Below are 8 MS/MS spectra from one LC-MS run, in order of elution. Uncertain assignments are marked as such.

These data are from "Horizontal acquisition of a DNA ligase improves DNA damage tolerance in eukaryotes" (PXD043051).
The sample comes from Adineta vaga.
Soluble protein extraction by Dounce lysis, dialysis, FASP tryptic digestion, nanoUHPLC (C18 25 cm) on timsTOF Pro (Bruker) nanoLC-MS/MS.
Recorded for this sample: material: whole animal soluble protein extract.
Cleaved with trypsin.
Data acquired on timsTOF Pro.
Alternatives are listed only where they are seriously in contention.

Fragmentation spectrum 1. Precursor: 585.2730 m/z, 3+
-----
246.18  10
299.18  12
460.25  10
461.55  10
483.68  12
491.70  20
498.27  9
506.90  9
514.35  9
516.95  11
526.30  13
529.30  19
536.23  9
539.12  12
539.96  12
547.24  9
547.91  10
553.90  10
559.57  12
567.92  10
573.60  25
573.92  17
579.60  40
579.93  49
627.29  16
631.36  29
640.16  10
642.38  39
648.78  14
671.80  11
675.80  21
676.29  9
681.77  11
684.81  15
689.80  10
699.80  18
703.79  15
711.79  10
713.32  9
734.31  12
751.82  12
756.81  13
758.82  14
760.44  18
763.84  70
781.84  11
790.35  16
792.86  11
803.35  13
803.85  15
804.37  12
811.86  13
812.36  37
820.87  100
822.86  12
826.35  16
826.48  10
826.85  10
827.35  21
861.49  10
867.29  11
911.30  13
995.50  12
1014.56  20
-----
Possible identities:
1. LNGTDEENVILNAWK, carrying a calcium ion in place of two protons (+37.947 Da) at an undetermined site - 0.30
Observed mass: 1752.797 Da
Labelled peaks:
-----
246.18  10 (none)
299.18  12 (none)
460.25  10 (none)
461.55  10 (none)
483.68  12 (none)
491.70  20 (none)
498.27  9 (none)
506.90  9 (none)
514.35  9 (none)
516.95  11 (none)
526.30  13 (none)
529.30  19 (none)
536.23  9 (none)
539.12  12 (none)
539.96  12 (none)
547.24  9 (none)
547.91  10 (none)
553.90  10 (none)
559.57  12 (none)
567.92  10 (none)
573.60  25 (none)
573.92  17 (none)
579.60  40 (precursor-17(3+))
579.93  49 (none)
627.29  16 (y10(2+))
631.36  29 (y5)
640.16  10 (none)
642.38  39 (none)
648.78  14 (none)
671.80  11 (none)
675.80  21 (y11-18(2+))
676.29  9 (none)
681.77  11 (none)
684.81  15 (y11(2+))
689.80  10 (none)
699.80  18 (none)
703.79  15 (none)
711.79  10 (none)
713.32  9 (none)
734.31  12 (none)
751.82  12 (none)
756.81  13 (none)
758.82  14 (none)
760.44  18 (none)
763.84  70 (y13(2+))
781.84  11 (none)
790.35  16 (none)
792.86  11 (none)
803.35  13 (none)
803.85  15 (none)
804.37  12 (none)
811.86  13 (y14-18(2+))
812.36  37 (y14-17(2+))
820.87  100 (y14(2+))
822.86  12 (none)
826.35  16 (none)
826.48  10 (y7-17)
826.85  10 (none)
827.35  21 (none)
861.49  10 (none)
867.29  11 (none)
911.30  13 (b8)
995.50  12 (none)
1014.56  20 (none)
-----

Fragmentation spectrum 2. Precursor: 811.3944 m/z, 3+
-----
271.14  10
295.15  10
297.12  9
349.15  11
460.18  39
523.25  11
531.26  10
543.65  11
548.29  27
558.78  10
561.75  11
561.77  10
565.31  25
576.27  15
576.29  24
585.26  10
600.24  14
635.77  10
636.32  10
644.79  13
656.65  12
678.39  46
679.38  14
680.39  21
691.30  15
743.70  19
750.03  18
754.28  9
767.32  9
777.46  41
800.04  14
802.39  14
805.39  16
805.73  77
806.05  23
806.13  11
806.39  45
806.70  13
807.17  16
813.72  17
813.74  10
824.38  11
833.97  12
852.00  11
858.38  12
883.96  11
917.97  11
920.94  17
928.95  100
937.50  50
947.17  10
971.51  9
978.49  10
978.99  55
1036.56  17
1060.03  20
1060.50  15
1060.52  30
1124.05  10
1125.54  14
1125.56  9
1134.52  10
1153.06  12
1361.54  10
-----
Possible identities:
1. QGQYVPMAIEEQVC(+57.02)VIYAGVR with a sodium ion in place of a proton (+21.982 Da); the site is not settled - 0.40
Observed mass: 2431.161 Da
Labelled peaks:
-----
271.14  10 (none)
295.15  10 (none)
297.12  9 (b3-17)
349.15  11 (none)
460.18  39 (b4-17)
523.25  11 (none)
531.26  10 (none)
543.65  11 (none)
548.29  27 (y5-17)
558.78  10 (none)
561.75  11 (none)
561.77  10 (none)
565.31  25 (y5)
576.27  15 (b5)
576.29  24 (none)
585.26  10 (none)
600.24  14 (none)
635.77  10 (none)
636.32  10 (none)
644.79  13 (none)
656.65  12 (none)
678.39  46 (y6)
679.38  14 (none)
680.39  21 (none)
691.30  15 (none)
743.70  19 (none)
750.03  18 (none)
754.28  9 (none)
767.32  9 (none)
777.46  41 (y7)
800.04  14 (none)
802.39  14 (none)
805.39  16 (precursor-18(3+))
805.73  77 (precursor-17(3+))
806.05  23 (none)
806.13  11 (none)
806.39  45 (y14-17(2+))
806.70  13 (none)
807.17  16 (none)
813.72  17 (none)
813.74  10 (none)
824.38  11 (none)
833.97  12 (none)
852.00  11 (none)
858.38  12 (b8-17)
883.96  11 (none)
917.97  11 (none)
920.94  17 (none)
928.95  100 (y16(2+))
937.50  50 (y8)
947.17  10 (none)
971.51  9 (none)
978.49  10 (y17(2+))
978.99  55 (none)
1036.56  17 (y9)
1060.03  20 (y18(2+))
1060.50  15 (none)
1060.52  30 (none)
1124.05  10 (y19(2+))
1125.54  14 (none)
1125.56  9 (none)
1134.52  10 (none)
1153.06  12 (none)
1361.54  10 (none)
-----

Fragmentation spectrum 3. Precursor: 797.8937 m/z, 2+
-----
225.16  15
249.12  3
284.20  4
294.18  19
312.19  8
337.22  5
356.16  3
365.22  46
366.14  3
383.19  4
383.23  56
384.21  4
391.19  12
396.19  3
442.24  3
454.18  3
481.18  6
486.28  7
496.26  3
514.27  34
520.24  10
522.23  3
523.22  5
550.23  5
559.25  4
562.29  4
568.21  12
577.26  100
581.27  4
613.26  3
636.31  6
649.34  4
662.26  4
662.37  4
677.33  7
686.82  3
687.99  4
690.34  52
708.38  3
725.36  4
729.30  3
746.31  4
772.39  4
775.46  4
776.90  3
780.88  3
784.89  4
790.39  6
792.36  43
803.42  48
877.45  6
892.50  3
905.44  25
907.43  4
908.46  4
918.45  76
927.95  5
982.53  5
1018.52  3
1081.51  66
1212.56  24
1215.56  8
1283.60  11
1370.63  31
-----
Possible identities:
1. (+27.99)-VIAAMYDLIGETDR - 0.85
Theoretical neutral mass: 1593.7709 Da
Explained intensity: 77%
Bond coverage: 9 of 13
Observed mass: 1593.773 Da
Labelled peaks:
-----
225.16  15 (none)
249.12  3 (none)
284.20  4 (a3)
294.18  19 (b3-18)
312.19  8 (b3)
337.22  5 (none)
356.16  3 (none)
365.22  46 (b4-18)
366.14  3 (none)
383.19  4 (none)
383.23  56 (b4)
384.21  4 (none)
391.19  12 (y3)
396.19  3 (none)
442.24  3 (none)
454.18  3 (none)
481.18  6 (none)
486.28  7 (a5)
496.26  3 (b5-18)
514.27  34 (b5)
520.24  10 (y4)
522.23  3 (none)
523.22  5 (internal MYDL)
550.23  5 (none)
559.25  4 (y5-18)
562.29  4 (none)
568.21  12 (none)
577.26  100 (y5)
581.27  4 (none)
613.26  3 (none)
636.31  6 (none)
649.34  4 (a6)
662.26  4 (none)
662.37  4 (none)
677.33  7 (b6)
686.82  3 (none)
687.99  4 (none)
690.34  52 (y6)
708.38  3 (none)
725.36  4 (y13-18(2+))
729.30  3 (none)
746.31  4 (none)
772.39  4 (none)
775.46  4 (none)
776.90  3 (none)
780.88  3 (none)
784.89  4 (none)
790.39  6 (none)
792.36  43 (b7)
803.42  48 (y7)
877.45  6 (a8)
892.50  3 (none)
905.44  25 (b8)
907.43  4 (none)
908.46  4 (none)
918.45  76 (y8)
927.95  5 (none)
982.53  5 (none)
1018.52  3 (b9)
1081.51  66 (y9)
1212.56  24 (y10)
1215.56  8 (none)
1283.60  11 (y11)
1370.63  31 (none)
-----

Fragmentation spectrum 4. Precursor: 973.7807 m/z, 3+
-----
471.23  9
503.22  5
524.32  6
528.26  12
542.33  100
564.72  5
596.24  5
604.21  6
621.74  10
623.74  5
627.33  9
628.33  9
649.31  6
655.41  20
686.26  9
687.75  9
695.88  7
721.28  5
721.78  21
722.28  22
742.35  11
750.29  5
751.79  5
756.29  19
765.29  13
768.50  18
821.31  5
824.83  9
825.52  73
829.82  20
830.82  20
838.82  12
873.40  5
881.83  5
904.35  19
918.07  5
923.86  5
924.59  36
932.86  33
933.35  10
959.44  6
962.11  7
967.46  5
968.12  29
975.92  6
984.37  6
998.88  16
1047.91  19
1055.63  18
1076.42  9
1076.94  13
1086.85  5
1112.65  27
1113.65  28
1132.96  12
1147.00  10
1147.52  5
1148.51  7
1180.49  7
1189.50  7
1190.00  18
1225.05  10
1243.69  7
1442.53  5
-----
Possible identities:
1. GLYHGVDNFANEASFM(+15.99)GMVGLLPGLAGK + a calcium ion in place of two protons (+37.947 Da) (site open) - 0.40
Observed mass: 2918.320 Da
Labelled peaks:
-----
471.23  9 (b4)
503.22  5 (none)
524.32  6 (none)
528.26  12 (b5)
542.33  100 (y6)
564.72  5 (none)
596.24  5 (none)
604.21  6 (none)
621.74  10 (none)
623.74  5 (none)
627.33  9 (b6)
628.33  9 (none)
649.31  6 (none)
655.41  20 (y7)
686.26  9 (none)
687.75  9 (none)
695.88  7 (none)
721.28  5 (none)
721.78  21 (none)
722.28  22 (none)
742.35  11 (b7)
750.29  5 (none)
751.79  5 (none)
756.29  19 (none)
765.29  13 (none)
768.50  18 (y8)
821.31  5 (none)
824.83  9 (none)
825.52  73 (y9)
829.82  20 (none)
830.82  20 (b15(2+))
838.82  12 (none)
873.40  5 (none)
881.83  5 (none)
904.35  19 (b16(2+))
918.07  5 (none)
923.86  5 (b17-18(2+))
924.59  36 (y10)
932.86  33 (b17(2+))
933.35  10 (none)
959.44  6 (none)
962.11  7 (none)
967.46  5 (none)
968.12  29 (precursor-17(3+))
975.92  6 (none)
984.37  6 (none)
998.88  16 (none)
1047.91  19 (b19(2+))
1055.63  18 (y11)
1076.42  9 (b20(2+))
1076.94  13 (none)
1086.85  5 (none)
1112.65  27 (y12)
1113.65  28 (y12 isotope)
1132.96  12 (b21(2+))
1147.00  10 (y22(2+))
1147.52  5 (none)
1148.51  7 (none)
1180.49  7 (b22-18(2+))
1189.50  7 (b22(2+))
1190.00  18 (b22(2+) isotope)
1225.05  10 (y24(2+))
1243.69  7 (none)
1442.53  5 (none)
-----

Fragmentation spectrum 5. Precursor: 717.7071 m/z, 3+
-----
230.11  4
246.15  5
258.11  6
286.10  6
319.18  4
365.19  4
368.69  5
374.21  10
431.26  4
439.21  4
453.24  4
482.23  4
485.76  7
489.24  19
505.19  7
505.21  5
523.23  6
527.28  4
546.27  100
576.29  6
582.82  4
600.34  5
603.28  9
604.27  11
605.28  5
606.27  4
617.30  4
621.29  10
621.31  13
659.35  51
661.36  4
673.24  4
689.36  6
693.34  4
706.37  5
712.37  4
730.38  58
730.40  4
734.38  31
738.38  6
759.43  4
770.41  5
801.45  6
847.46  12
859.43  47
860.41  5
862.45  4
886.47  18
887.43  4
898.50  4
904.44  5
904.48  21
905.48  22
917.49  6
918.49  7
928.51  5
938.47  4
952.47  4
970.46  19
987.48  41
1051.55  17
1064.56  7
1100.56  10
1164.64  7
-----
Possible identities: no confident match
Observed mass: 2150.099 Da

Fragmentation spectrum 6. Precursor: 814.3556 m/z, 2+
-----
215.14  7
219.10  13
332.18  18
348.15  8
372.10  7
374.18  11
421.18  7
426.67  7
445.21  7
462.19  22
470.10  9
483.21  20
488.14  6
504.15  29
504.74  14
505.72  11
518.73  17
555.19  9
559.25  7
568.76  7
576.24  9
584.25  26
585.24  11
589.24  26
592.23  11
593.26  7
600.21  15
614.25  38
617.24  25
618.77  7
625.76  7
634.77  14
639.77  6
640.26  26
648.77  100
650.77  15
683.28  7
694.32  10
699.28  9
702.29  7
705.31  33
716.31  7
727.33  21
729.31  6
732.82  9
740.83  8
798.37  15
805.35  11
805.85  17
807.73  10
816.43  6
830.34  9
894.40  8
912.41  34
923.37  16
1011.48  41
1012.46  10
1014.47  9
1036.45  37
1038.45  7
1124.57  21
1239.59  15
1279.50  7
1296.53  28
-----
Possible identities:
1. C(+57.02)NNDIVNAIMELAE plus a sodium ion in place of a proton (+21.982 Da), site not determined - 0.90
Observed mass: 1626.697 Da
Labelled peaks:
-----
215.14  7 (none)
219.10  13 (y2)
332.18  18 (y3)
348.15  8 (none)
372.10  7 (b3-17)
374.18  11 (none)
421.18  7 (none)
426.67  7 (none)
445.21  7 (none)
462.19  22 (none)
470.10  9 (none)
483.21  20 (y4)
488.14  6 (none)
504.15  29 (b4)
504.74  14 (none)
505.72  11 (none)
518.73  17 (none)
555.19  9 (none)
559.25  7 (none)
568.76  7 (none)
576.24  9 (none)
584.25  26 (none)
585.24  11 (none)
589.24  26 (a5)
592.23  11 (none)
593.26  7 (none)
600.21  15 (b5-17)
614.25  38 (y5)
617.24  25 (b5)
618.77  7 (none)
625.76  7 (none)
634.77  14 (none)
639.77  6 (none)
640.26  26 (none)
648.77  100 (none)
650.77  15 (none)
683.28  7 (none)
694.32  10 (none)
699.28  9 (b6-17)
702.29  7 (none)
705.31  33 (none)
716.31  7 (b6)
727.33  21 (y6)
729.31  6 (none)
732.82  9 (none)
740.83  8 (none)
798.37  15 (y7)
805.35  11 (precursor-18(2+))
805.85  17 (precursor-17(2+))
807.73  10 (none)
816.43  6 (none)
830.34  9 (b7)
894.40  8 (y8-18)
912.41  34 (y8)
923.37  16 (none)
1011.48  41 (y9)
1012.46  10 (none)
1014.47  9 (b9)
1036.45  37 (none)
1038.45  7 (none)
1124.57  21 (y10)
1239.59  15 (y11)
1279.50  7 (b11-17)
1296.53  28 (b11)
-----

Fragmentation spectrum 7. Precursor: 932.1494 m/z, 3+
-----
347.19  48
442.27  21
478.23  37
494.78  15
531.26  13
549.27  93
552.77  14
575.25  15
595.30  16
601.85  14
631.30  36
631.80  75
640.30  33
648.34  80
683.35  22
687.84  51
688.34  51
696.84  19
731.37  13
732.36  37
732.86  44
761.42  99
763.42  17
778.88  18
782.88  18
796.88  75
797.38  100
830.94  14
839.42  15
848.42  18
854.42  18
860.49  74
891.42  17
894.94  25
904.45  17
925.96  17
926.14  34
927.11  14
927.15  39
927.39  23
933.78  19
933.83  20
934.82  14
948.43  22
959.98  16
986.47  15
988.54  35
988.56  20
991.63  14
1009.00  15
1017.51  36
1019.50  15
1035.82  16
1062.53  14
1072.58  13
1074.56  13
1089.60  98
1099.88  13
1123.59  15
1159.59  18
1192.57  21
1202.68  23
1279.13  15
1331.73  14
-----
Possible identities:
1. LFDK(+57.02)ESNGLMSLAELTQVLVAMAEK - 0.60
Observed mass: 2793.426 Da
Labelled peaks:
-----
347.19  48 (y3)
442.27  21 (none)
478.23  37 (y4)
494.78  15 (y9(2+))
531.26  13 (b9(2+))
549.27  93 (y5)
552.77  14 (none)
575.25  15 (none)
595.30  16 (none)
601.85  14 (y11(2+))
631.30  36 (y6-17)
631.80  75 (b11-17(2+))
640.30  33 (b11(2+))
648.34  80 (y6)
683.35  22 (none)
687.84  51 (b12-18(2+))
688.34  51 (b12-17(2+))
696.84  19 (b12(2+))
731.37  13 (none)
732.36  37 (b13(2+))
732.86  44 (b13(2+) isotope)
761.42  99 (y7)
763.42  17 (none)
778.88  18 (none)
782.88  18 (none)
796.88  75 (b14(2+))
797.38  100 (b14(2+) isotope)
830.94  14 (none)
839.42  15 (none)
848.42  18 (none)
854.42  18 (none)
860.49  74 (y8)
891.42  17 (b7)
894.94  25 (b16-18(2+))
904.45  17 (none)
925.96  17 (none)
926.14  34 (precursor-18(3+))
927.11  14 (none)
927.15  39 (none)
927.39  23 (none)
933.78  19 (none)
933.83  20 (none)
934.82  14 (none)
948.43  22 (b8)
959.98  16 (none)
986.47  15 (none)
988.54  35 (y9)
988.56  20 (none)
991.63  14 (none)
1009.00  15 (b18-17(2+))
1017.51  36 (b18(2+))
1019.50  15 (none)
1035.82  16 (none)
1062.53  14 (none)
1072.58  13 (y10-17)
1074.56  13 (none)
1089.60  98 (y10)
1099.88  13 (none)
1123.59  15 (b20(2+))
1159.59  18 (none)
1192.57  21 (b10)
1202.68  23 (y11)
1279.13  15 (none)
1331.73  14 (y12)
-----

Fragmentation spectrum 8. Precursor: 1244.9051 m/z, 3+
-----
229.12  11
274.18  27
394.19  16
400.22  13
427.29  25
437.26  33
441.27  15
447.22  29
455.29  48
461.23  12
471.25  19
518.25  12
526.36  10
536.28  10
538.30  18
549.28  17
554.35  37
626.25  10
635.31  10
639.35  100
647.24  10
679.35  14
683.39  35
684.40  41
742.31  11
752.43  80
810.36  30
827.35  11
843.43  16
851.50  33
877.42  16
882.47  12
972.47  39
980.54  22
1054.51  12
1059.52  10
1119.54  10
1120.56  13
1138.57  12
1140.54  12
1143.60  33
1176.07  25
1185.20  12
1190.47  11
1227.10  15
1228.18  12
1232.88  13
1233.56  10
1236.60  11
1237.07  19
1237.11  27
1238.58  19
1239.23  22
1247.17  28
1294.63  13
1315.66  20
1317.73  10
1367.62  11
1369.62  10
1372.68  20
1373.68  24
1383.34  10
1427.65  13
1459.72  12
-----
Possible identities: unassigned
Observed mass: 3731.693 Da